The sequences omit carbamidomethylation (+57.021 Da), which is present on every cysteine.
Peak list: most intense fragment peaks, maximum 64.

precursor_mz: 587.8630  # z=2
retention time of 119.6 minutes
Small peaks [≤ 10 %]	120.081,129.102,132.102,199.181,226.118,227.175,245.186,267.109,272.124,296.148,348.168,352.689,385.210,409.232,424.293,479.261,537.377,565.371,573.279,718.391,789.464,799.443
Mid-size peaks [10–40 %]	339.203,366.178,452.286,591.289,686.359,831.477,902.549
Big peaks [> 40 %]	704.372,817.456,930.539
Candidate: EHVPQLLLLL
Confidence in the match: very strong
Other possibilities: -
Mods: none
Chemical formula: C56H95N13O14
Monoisotopic mass: 1173.7121 Da
Mass error: -0.6 ppm
Share of listed intensity explained: 90%
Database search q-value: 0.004
Source protein: Collagen alpha-3(VI) chain (COL6A3, P12111)
Location: 741-750
Species: Homo sapiens
Specificity: one end was not made by the enzyme
Annotated peaks:
817.456 → b7+
704.372 → b6+
930.539 → b8+
591.289 → b5+
452.286 → int PQLL
686.359 → b6-H2O+
366.178 → b3+
902.549 → a8+
339.203 → int PQL
799.443 → b7-H2O+
245.186 → y2+
789.464 → a7+
409.232 → b7++
565.371 → int PQLLL
573.279 → b5-H2O+
226.118 → int PQ
352.689 → b6++
267.109 → b2+
227.175 → y2-H2O+
296.148 → b5++
132.102 → y1+
348.168 → b3-H2O+

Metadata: The sample comes from Homo sapiens. Experimental condition: clinical group: ovarian cancer metastasis; extract: ECM enrichment, urea solubilization, trypsin digest. Proteins were proteolysed with trypsin. Instrument: Q Exactive.